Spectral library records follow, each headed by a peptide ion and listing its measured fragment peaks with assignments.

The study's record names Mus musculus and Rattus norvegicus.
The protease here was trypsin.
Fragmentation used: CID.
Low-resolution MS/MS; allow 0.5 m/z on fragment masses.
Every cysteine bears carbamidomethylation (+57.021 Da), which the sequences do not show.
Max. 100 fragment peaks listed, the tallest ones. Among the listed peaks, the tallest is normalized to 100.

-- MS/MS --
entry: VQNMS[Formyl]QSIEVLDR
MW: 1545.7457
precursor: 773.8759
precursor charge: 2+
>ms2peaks
228.05 | 6 b2; 290.05 | 8 y2; 342.09 | 11 b3; 374.17 | 2;
397.18 | 6; 403.18 | 27 y3; 473.24 | 5 b4; 502.29 | 29 y4;
524.47 | 2; 525.30 | 2; 542.27 | 2; 561.42 | 2;
599.41 | 2; 613.33 | 11 y5-H2O; 626.13 | 2; 631.32 | 55 y5;
632.27 | 4 y5 isotope; 636.25 | 2; 642.51 | 2; 643.47 | 3;
651.38 | 3; 653.25 | 3; 655.50 | 6; 660.32 | 6 y11 2+;
670.26 | 4; 671.25 | 3; 673.61 | 2; 681.52 | 3;
698.28 | 3 b6-H2O; 699.39 | 4; 706.90 | 6; 715.40 | 19 y12-H2O 2+;
716.31 | 3 b6; 724.45 | 13 y12 2+; 725.41 | 2; 729.54 | 3;
733.54 | 9; 738.39 | 3; 739.37 | 4; 740.59 | 2;
741.72 | 3; 742.43 | 4; 743.50 | 2; 744.39 | 27 y6;
745.58 | 3 y6 isotope; 747.69 | 6; 785.38 | 3 b7-H2O; 802.88 | 2;
817.49 | 2; 831.44 | 44 y7; 832.42 | 2 y7 isotope; 835.56 | 2;
845.97 | 2; 852.21 | 3; 853.39 | 3; 859.48 | 2;
863.31 | 2; 866.75 | 2; 881.40 | 3; 888.47 | 2;
898.46 | 5 b8-H2O; 899.42 | 6 b8-NH3; 900.54 | 3 b8-NH3 isotope; 916.46 | 8 b8;
917.70 | 3; 919.57 | 2; 941.48 | 3 y8-H2O; 942.55 | 3;
943.79 | 3; 959.52 | 20 y8; 960.67 | 3 y8 isotope; 964.68 | 3;
999.50 | 3; 1010.58 | 3; 1027.47 | 4 b9-H2O; 1028.50 | 7 b9-NH3;
1037.49 | 2; 1045.48 | 7 b9; 1056.48 | 8 y9-H2O; 1057.51 | 3;
1074.53 | 70 y9; 1075.47 | 5 y9 isotope; 1126.63 | 3; 1127.49 | 2;
1144.50 | 11 b10; 1158.78 | 2; 1159.59 | 3; 1205.54 | 27 y10;
1206.47 | 2 y10 isotope; 1239.70 | 2; 1240.59 | 3 b11-NH3; 1257.58 | 5 b11;
1273.65 | 2; 1301.65 | 3 y11-H2O; 1302.59 | 6 y11-NH3; 1319.59 | 100 y11;
1320.43 | 12 y11 isotope; 1372.61 | 2 b12; 1430.72 | 2 y12-NH3; 1458.69 | 8
Confidence: 90%

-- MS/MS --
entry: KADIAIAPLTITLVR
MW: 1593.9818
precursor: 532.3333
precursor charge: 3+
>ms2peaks
323.41 | 13; 324.48 | 7; 342.38 | 9 b7 2+; 351.65 | 11;
365.34 | 7; 387.40 | 22 y3; 390.77 | 25 b8 2+; 397.50 | 7;
417.38 | 11; 418.43 | 11; 419.25 | 13; 432.33 | 7;
433.26 | 25; 438.94 | 10; 439.97 | 10; 447.79 | 81;
450.29 | 8; 453.51 | 12; 456.78 | 96 y8 2+; 458.08 | 7;
461.38 | 15; 466.38 | 9; 472.19 | 7; 474.67 | 10;
475.64 | 11; 476.48 | 7; 477.67 | 7; 478.38 | 12;
480.82 | 10; 483.53 | 27; 484.46 | 8; 486.53 | 12;
487.36 | 18; 488.40 | 86 y4; 489.50 | 12 y4 isotope; 492.35 | 25 y9 2+;
493.94 | 9; 496.61 | 15; 497.61 | 39; 498.64 | 16;
499.40 | 30 b5; 500.52 | 11 b5 isotope; 501.31 | 12; 502.25 | 30;
503.18 | 14; 504.26 | 40; 505.55 | 18; 545.42 | 31 b11-H2O 2+;
554.51 | 14 b11 2+; 558.42 | 7; 581.46 | 15; 582.43 | 8;
586.40 | 8; 595.99 | 9; 601.53 | 36 y5; 604.14 | 8;
604.92 | 16 b12 2+; 608.01 | 11; 612.43 | 53 b6; 614.80 | 20;
618.40 | 7; 627.46 | 13; 628.45 | 8; 630.74 | 13;
643.64 | 8; 645.77 | 18; 646.48 | 11; 648.14 | 10;
651.36 | 12; 652.40 | 11; 654.07 | 10; 655.92 | 7;
659.46 | 10; 661.46 | 18 b13 2+; 671.54 | 20; 674.99 | 9;
675.96 | 12; 683.47 | 100 b7; 684.41 | 13 b7 isotope; 688.32 | 8;
689.44 | 18; 697.88 | 11; 698.75 | 13 y13 2+; 699.73 | 11;
702.44 | 36 y6; 703.60 | 17 y6 isotope; 704.37 | 11; 708.52 | 8;
711.02 | 11 b14 2+; 712.82 | 9; 715.69 | 15; 725.97 | 7;
748.06 | 81; 762.09 | 7; 767.23 | 9; 893.55 | 8 b9;
894.65 | 16; 912.77 | 10; 976.57 | 15; 994.64 | 9 b10
Confidence: 99%

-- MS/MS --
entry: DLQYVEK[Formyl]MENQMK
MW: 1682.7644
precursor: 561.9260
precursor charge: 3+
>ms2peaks
201.02 | 23 a2; 229.05 | 11 b2; 261.07 | 4; 268.05 | 4;
278.08 | 11 y2; 286.17 | 5; 325.21 | 4; 357.20 | 11 b3;
385.28 | 5; 389.10 | 6; 390.64 | 16 y6 2+; 399.14 | 6;
406.15 | 9 y3; 442.14 | 4; 444.25 | 4; 452.70 | 24 b7 2+;
460.05 | 12; 468.67 | 57 y7 2+; 471.76 | 6; 484.78 | 10;
485.94 | 6; 500.49 | 4; 502.04 | 4; 503.16 | 14 b4-NH3 or y4-NH3;
515.51 | 13; 518.02 | 7; 520.18 | 80 y4 or b4; 524.21 | 27;
525.41 | 4; 526.27 | 3; 528.13 | 3; 531.30 | 5;
532.27 | 4; 533.18 | 87 y8 2+; 534.10 | 6; 537.40 | 4;
574.14 | 6; 582.73 | 35 y9 2+ or b9 2+; 591.21 | 8; 599.44 | 4;
601.31 | 5; 602.42 | 6; 607.75 | 4; 617.39 | 8;
619.21 | 64 b5; 620.23 | 3 b5 isotope; 625.43 | 4; 630.01 | 13;
631.28 | 14; 632.22 | 7; 636.81 | 4; 640.11 | 9 b10 2+;
642.47 | 6; 643.53 | 6; 645.41 | 4; 646.43 | 5;
648.60 | 5; 649.25 | 100 y5; 650.19 | 5 y5 isotope; 655.58 | 20;
659.34 | 6; 661.72 | 7; 663.21 | 5; 664.25 | 74 y10 2+;
667.32 | 11; 672.18 | 7; 673.64 | 4; 676.30 | 5;
695.02 | 5; 699.36 | 5; 703.94 | 29 b11 2+; 710.89 | 8;
719.19 | 29; 719.83 | 17; 726.39 | 4; 728.25 | 86 y11 2+;
730.28 | 6 b6-H2O; 731.23 | 6; 741.32 | 4; 747.22 | 3;
748.27 | 41 b6; 762.13 | 4; 763.28 | 10 y6-NH3; 765.30 | 10;
767.98 | 4; 769.41 | 17 b12 2+; 777.64 | 4; 780.27 | 72 y6;
781.37 | 10 y6 isotope; 788.26 | 5; 789.59 | 4; 807.38 | 4;
808.38 | 4; 895.45 | 4; 896.37 | 11; 904.30 | 48 b7;
936.41 | 17 y7; 1035.48 | 10 b8; 1050.46 | 5; 1065.46 | 6 y8
Confidence: 90%

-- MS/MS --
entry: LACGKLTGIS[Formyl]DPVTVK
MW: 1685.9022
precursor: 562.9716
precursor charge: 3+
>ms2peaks
179.06 | 1; 185.13 | 3 b2; 272.14 | 2; 289.18 | 2;
292.04 | 4; 293.13 | 2; 334.17 | 1; 344.99 | 4 b3;
347.22 | 3 y3; 350.12 | 1; 351.69 | 4; 387.42 | 2;
401.22 | 2 b8 2+; 405.16 | 2; 417.06 | 4; 434.60 | 1;
443.70 | 7 y8 2+; 444.33 | 2; 448.02 | 1; 448.91 | 2;
457.54 | 2; 473.81 | 4; 477.74 | 7; 480.97 | 1;
492.29 | 2; 500.25 | 2; 501.57 | 6; 506.55 | 2;
513.29 | 1; 515.29 | 3 b10 2+; 518.33 | 1; 520.19 | 2;
522.72 | 3 y10 2+; 524.10 | 2; 525.39 | 4; 526.74 | 2;
530.03 | 9 b5; 530.90 | 1 b5 isotope; 535.40 | 1; 537.29 | 1;
587.45 | 1; 605.30 | 5; 610.97 | 1; 617.28 | 2;
618.51 | 1; 620.29 | 1; 625.18 | 2; 633.92 | 1;
635.74 | 1; 643.48 | 4; 646.06 | 1; 648.75 | 2;
657.20 | 2; 658.36 | 4 y6; 663.06 | 3; 666.53 | 1;
671.99 | 23 y13 2+; 673.27 | 2; 678.78 | 1; 688.11 | 2;
690.46 | 2; 700.82 | 1; 705.56 | 1; 706.39 | 1;
719.47 | 2; 720.35 | 3; 729.07 | 2; 730.30 | 3;
734.01 | 1; 743.02 | 8 y14-H2O 2+; 744.14 | 6; 745.18 | 1;
751.98 | 100 y14 2+; 752.81 | 2; 755.48 | 2; 758.53 | 2;
773.38 | 22 y7; 774.40 | 3 y7 isotope; 778.34 | 2; 780.21 | 1;
787.49 | 25 y15 2+; 791.32 | 8; 792.54 | 2; 800.34 | 1;
801.38 | 5 b8; 802.44 | 1 b8 isotope; 832.40 | 4; 833.40 | 11;
886.55 | 2; 914.46 | 2; 943.47 | 3 y9; 945.55 | 2;
946.49 | 9; 954.42 | 4; 955.37 | 2; 960.41 | 3;
1011.44 | 6 b10-H2O; 1012.44 | 1 b10-H2O isotope; 1031.53 | 1; 1044.72 | 1
Confidence: 90%